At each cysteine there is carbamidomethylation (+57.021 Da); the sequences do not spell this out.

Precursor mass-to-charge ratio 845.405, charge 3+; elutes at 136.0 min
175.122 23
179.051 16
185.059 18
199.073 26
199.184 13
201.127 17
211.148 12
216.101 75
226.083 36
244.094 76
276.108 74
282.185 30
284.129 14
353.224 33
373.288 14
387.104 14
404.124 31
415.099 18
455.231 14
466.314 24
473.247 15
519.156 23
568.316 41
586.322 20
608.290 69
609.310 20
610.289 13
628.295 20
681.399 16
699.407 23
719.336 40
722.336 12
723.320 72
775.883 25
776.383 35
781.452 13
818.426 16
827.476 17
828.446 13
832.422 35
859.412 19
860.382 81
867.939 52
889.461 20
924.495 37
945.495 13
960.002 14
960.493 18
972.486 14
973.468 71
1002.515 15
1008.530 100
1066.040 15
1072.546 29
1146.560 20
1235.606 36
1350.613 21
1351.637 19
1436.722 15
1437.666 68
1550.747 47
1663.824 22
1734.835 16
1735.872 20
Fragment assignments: {"y1 +R": 175.122, "y5": 608.290, "y6 +N(deam)": 723.320, "y7 +H": 860.382, "y8 +L": 973.468, "y9 +V": 1072.546, "y10 +Y": 1235.606, "y11 +D": 1350.613, "y12 +S": 1437.666, "y12^2": 719.336, "y13 +L": 1550.747, "y13^2": 775.883, "y14 +L": 1663.824, "y14^2": 832.422, "y15^2 +A": 867.939, "y16^2 +L": 924.495, "y17^2 +A": 960.002, "y18^2 +P": 1008.530, "y19^2 +D": 1066.040, "b2 +NE": 244.094, "b3 +C": 404.124, "b4 +D": 519.156, "b2-18": 226.083, "b3-17": 387.104, "a2": 216.101, "int. LS": 201.127, "int. PAL": 282.185, "int. DPA": 284.129, "int. PALA": 353.224, "y13^2 iso1": 776.383}
Sequence: NECDPALALLSDYVLHN(deam)SNTMR
Assignment confidence: 0.95
Could also be: none
Calculated monoisotopic mass: 2533.1577 Da | Matched intensity: 65% | Cleavages seen: 17 of 21 | Protein match: 26S proteasome non-ATPase regulatory subunit 2 (PSMD2, Q13200) | Taxon: Homo sapiens | Observed mass: 2533.193 Da | Residues whose order the peaks leave open: N1-E2, S18-M21

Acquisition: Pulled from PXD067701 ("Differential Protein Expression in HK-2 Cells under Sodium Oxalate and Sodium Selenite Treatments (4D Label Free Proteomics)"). The sample is from Homo sapiens. Experimental condition: strain: HK-2; material: cells; treatment: sodium oxalate. For digestion, trypsin was used. The fragmentation method was HCD, and the measurements were made on Q Exactive.